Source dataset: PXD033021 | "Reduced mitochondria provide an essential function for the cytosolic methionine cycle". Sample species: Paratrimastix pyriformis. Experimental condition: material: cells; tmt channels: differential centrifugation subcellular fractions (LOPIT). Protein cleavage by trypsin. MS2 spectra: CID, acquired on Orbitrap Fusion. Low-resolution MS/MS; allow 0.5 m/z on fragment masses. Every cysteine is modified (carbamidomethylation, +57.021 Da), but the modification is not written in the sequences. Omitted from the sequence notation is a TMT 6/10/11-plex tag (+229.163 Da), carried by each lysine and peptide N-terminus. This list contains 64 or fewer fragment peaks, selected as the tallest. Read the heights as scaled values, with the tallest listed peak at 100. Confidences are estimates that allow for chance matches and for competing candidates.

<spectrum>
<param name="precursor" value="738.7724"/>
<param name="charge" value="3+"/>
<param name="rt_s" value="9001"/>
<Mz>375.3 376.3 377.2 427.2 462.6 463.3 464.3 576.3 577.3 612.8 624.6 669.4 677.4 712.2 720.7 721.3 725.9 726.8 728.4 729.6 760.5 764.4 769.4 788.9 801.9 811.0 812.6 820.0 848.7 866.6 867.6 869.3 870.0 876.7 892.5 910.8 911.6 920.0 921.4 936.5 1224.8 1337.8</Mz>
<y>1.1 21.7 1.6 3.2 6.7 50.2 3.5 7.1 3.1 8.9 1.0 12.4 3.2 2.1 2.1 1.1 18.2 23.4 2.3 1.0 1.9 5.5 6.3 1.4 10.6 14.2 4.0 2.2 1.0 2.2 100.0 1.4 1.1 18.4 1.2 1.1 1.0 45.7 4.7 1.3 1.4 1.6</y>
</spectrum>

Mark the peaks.
376.3 is y1 +K, 463.3 is y2 +S, 576.3 is y3 +L, 677.4 is y4 +T, 764.4 is y5 +S, 812.6 is b5, 612.8 is b9²⁺, 669.4 is b10²⁺ +L, 725.9 is b11²⁺ +I, 769.4 is b12²⁺ +S, 820.0 is b13²⁺ +T, 876.7 is b14²⁺ +L, 920.0 is b15²⁺ +S, 811.0 is b13-H2O²⁺, 867.6 is b14-H2O²⁺, 377.2 is y1 M+1, 464.3 is y2 M+1

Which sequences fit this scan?
IIENLPDEALISTLSK (confidence 99%)

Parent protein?
Sec16 Sec23-binding domain-containing protein (PAPYR_5208, A0ABQ8ULS4), residues 99 to 114.